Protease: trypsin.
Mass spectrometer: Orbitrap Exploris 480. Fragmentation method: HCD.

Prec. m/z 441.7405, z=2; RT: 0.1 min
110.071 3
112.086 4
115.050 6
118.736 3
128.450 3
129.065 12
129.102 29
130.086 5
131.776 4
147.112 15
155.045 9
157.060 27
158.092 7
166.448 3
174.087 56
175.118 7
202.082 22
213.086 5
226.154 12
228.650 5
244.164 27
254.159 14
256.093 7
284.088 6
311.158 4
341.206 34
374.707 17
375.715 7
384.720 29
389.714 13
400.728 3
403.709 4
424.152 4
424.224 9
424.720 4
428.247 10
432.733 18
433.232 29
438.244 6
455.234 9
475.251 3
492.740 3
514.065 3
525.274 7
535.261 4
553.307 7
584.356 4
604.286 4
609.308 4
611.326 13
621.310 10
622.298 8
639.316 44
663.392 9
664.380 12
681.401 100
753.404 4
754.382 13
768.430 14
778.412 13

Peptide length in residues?
It has 8 residues.

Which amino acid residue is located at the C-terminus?
Lysine, K.

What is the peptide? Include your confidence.
1) NSPRPSPK - 0.99

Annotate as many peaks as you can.
681.401 [y6], 174.087 [a2], 639.316 [b6], 341.206 [y6++], 384.720 [y7++], 433.232 [precursor-NH3++], 129.102 [y1-H2O], 244.164 [y2], 202.082 [b2], 432.733 [precursor-H2O++], 147.112 [y1], 768.430 [y7], 254.159 [internal PR], 611.326 [a6], 226.154 [y2-H2O], 664.380 [y6-NH3], 621.310 [b6-H2O], 428.247 [y4], 455.234 [b4], 663.392 [y6-H2O], 622.298 [b6-NH3], 375.715 [y7-H2O++], 438.244 [internal SPRP], 130.086 [y1-NH3], 311.158 [b6-H2O++], 535.261 [b5-NH3], 112.086 [imm(R-NH3)]